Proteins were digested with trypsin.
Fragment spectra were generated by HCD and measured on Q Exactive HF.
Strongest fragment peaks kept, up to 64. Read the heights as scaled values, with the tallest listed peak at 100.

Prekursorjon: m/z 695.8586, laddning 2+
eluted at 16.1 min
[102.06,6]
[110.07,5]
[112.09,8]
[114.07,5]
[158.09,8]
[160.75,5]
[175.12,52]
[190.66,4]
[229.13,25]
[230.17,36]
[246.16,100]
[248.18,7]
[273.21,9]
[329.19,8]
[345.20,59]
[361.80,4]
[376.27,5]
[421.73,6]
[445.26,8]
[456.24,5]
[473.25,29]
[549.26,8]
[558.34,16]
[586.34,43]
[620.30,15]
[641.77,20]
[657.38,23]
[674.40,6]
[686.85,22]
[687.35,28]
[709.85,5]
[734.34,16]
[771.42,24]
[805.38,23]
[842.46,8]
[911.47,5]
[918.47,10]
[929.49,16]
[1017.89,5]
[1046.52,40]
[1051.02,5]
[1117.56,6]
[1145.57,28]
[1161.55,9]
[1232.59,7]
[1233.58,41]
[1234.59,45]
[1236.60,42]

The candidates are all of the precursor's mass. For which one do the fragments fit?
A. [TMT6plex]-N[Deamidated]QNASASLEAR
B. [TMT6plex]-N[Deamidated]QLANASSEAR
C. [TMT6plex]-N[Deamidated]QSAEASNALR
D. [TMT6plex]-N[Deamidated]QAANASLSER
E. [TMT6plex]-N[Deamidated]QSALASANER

Answer: B, [TMT6plex]-N[Deamidated]QLANASSEAR. For the b and y ions, the match counts are 7 for A, 16 for B, 5 for C, 5 for D and 5 for E.

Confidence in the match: 0.99
Ion assignments: 102.06 immonium E, 112.09 immonium R-NH3, 158.09 y1-NH3, 175.12 y1, 229.13 y2-NH3, 230.17 intact tag, 246.16 y2, 345.20 b1, 445.26 a2, 473.25 b2, 549.26 y5, 558.34 a3, 586.34 b3, 620.30 y6, 657.38 b4, 686.85 p-H2O(2+), 687.35 p-NH3(2+), 734.34 y7, 771.42 b5, 805.38 y8, 842.46 b6, 911.47 b7-H2O, 918.47 y9, 929.49 b7, 1046.52 y10, 1145.57 b9